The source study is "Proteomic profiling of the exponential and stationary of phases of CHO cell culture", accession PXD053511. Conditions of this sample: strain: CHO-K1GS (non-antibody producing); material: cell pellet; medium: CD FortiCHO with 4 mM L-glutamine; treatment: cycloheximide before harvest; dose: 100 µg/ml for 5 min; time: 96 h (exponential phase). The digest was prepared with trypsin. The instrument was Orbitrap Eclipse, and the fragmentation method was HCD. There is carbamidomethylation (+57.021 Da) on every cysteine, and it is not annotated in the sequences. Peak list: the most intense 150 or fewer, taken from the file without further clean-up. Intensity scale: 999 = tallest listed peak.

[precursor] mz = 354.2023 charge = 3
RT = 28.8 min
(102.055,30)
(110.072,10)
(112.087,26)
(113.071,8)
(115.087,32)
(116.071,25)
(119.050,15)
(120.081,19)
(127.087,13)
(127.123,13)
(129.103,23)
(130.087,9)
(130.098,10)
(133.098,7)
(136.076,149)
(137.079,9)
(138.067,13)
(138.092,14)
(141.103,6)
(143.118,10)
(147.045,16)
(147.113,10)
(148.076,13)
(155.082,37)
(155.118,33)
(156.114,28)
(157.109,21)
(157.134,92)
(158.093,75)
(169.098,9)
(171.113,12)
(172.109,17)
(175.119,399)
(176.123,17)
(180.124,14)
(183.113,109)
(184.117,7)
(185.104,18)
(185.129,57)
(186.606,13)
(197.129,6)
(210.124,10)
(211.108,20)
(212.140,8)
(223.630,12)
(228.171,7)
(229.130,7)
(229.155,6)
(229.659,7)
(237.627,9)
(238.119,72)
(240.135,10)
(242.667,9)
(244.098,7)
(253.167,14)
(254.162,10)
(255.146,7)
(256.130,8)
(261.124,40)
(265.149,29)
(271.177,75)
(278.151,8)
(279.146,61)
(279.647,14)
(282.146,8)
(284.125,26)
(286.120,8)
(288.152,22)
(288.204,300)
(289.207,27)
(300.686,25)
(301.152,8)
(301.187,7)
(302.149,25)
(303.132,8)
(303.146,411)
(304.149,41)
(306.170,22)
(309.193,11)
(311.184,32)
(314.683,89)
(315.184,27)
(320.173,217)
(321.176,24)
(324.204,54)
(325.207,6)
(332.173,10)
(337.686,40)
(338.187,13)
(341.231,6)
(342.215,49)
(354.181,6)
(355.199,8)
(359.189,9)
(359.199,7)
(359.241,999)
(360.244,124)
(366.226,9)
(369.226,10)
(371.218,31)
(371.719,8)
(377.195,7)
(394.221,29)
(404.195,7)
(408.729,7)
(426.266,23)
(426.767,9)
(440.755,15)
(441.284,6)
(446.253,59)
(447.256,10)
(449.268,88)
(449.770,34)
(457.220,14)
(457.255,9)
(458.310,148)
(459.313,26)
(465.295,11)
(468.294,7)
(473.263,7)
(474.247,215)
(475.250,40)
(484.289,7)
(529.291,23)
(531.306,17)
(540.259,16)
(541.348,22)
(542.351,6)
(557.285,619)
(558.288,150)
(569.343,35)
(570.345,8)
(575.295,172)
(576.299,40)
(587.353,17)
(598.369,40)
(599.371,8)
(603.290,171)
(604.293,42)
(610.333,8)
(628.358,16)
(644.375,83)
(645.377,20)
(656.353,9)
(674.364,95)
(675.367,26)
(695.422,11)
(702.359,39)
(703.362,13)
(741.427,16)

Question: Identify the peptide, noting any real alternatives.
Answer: YRPGT(fo)VALR
Confidence in the match: 0.90

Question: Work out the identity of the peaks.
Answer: 175.12 [y1] | 288.20 [y2] | 359.24 [y3] | 180.12 [y3++] | 458.31 [y4] | 229.66 [y4++] | 587.35 [y5] | 644.38 [y6] | 741.43 [y7] | 371.22 [y7++] | 449.27 [y8++] | 320.17 [b2] | 474.25 [b4] | 237.63 [b4++] | 603.29 [b5] | 302.15 [b5++] | 702.36 [b6] | 157.11 [y1-H2O] | 158.09 [y1-NH3] | 271.18 [y2-NH3] | 341.23 [y3-H2O] | 342.22 [y3-NH3] | 441.28 [y4-NH3] | 569.34 [y5-H2O] | 440.76 [y8-NH3++] | 303.15 [b2-NH3] | 457.22 [b4-NH3] | 446.25 [a4] | 575.30 [a5] | 674.36 [a6] | 127.09 [int. PG-CO] | 143.12 [int. VA-CO] | 155.08 [int. PG] | 157.13 [int. AL-CO] | 171.11 [int. VA] | 185.13 [int. AL] | 254.16 [int. RP] | 284.13 [int. PGT(fo)] | 311.18 [int. RPG] | 112.09 [imm(R-NH3)] | 136.08 [imm(Y)] | 137.08 [imm(Y) isotope] | 176.12 [y1 isotope] | 289.21 [y2 isotope] | 304.15 [b2-NH3 isotope] | 321.18 [b2 isotope] | 360.24 [y3 isotope] | 371.72 [y7++ isotope] | 447.26 [a4 isotope] | 449.77 [y8++ isotope] | 459.31 [y4 isotope] | 475.25 [b4 isotope] | 570.35 [y5-H2O isotope] | 576.30 [a5 isotope] | 604.29 [b5 isotope] | 645.38 [y6 isotope] | 675.37 [a6 isotope] | 703.36 [b6 isotope]

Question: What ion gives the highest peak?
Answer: At m/z 359.241 the ion is y3, which denotes the last 3 residues (ALR), charge 1+.